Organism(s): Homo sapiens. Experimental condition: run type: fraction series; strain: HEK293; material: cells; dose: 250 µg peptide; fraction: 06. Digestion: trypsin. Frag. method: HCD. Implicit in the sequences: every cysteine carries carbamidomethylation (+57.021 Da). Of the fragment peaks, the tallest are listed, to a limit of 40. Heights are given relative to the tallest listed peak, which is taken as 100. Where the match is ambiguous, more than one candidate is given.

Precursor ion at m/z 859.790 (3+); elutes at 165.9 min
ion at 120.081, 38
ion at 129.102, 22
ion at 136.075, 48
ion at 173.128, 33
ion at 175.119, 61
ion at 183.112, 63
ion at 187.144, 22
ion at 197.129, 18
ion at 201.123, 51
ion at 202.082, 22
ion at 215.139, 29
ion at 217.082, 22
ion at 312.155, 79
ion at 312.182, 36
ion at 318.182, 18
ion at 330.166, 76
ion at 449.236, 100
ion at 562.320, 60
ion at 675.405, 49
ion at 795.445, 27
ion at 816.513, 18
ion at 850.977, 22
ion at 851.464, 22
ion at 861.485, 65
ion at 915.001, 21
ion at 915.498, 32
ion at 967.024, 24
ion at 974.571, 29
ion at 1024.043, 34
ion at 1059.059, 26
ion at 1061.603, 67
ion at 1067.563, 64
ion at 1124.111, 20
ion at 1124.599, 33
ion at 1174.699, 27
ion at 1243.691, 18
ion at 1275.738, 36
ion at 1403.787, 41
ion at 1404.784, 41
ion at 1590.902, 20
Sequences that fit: {"LSELSNSQQSVQTLSLWLIHHR isolated at M+1": 0.90}
PTMs: none | Matched intensity: 87% | Cleavages seen: 17 of 21 | Neutral mass: 2576.348 Da (M+1 peak) | Order not fixed by the main ion series: L1-S2, S7-Q9, S10-V11
Ions assigned:
ion at 120.081, 38 <n/a>
ion at 129.102, 22 <n/a>
ion at 136.075, 48 <n/a>
ion at 173.128, 33 <a2>
ion at 175.119, 61 <y1>
ion at 183.112, 63 <b2-H2O>
ion at 187.144, 22 <internal TL-CO>
ion at 197.129, 18 <internal TL-H2O>
ion at 201.123, 51 <b2>
ion at 202.082, 22 <internal SN>
ion at 215.139, 29 <internal TL>
ion at 217.082, 22 <internal SE>
ion at 312.155, 79 <b3-H2O>
ion at 312.182, 36 <y2>
ion at 318.182, 18 <n/a>
ion at 330.166, 76 <b3>
ion at 449.236, 100 <y3>
ion at 562.320, 60 <y4>
ion at 675.405, 49 <y5>
ion at 795.445, 27 <y13(2+)>
ion at 816.513, 18 <n/a>
ion at 850.977, 22 <y14-NH3(2+)>
ion at 851.464, 22 <n/a>
ion at 861.485, 65 <y6>
ion at 915.001, 21 <y15-NH3(2+)>
ion at 915.498, 32 <y15-NH3(2+) isotope>
ion at 967.024, 24 <y16(2+)>
ion at 974.571, 29 <y7>
ion at 1024.043, 34 <y17(2+)>
ion at 1059.059, 26 <y18-NH3(2+)>
ion at 1061.603, 67 <y8>
ion at 1067.563, 64 <y18(2+)>
ion at 1124.111, 20 <y19(2+)>
ion at 1124.599, 33 <b20-NH3(2+)>
ion at 1174.699, 27 <y9>
ion at 1243.691, 18 <n/a>
ion at 1275.738, 36 <y10>
ion at 1403.787, 41 <y11>
ion at 1404.784, 41 <y11 isotope>
ion at 1590.902, 20 <n/a>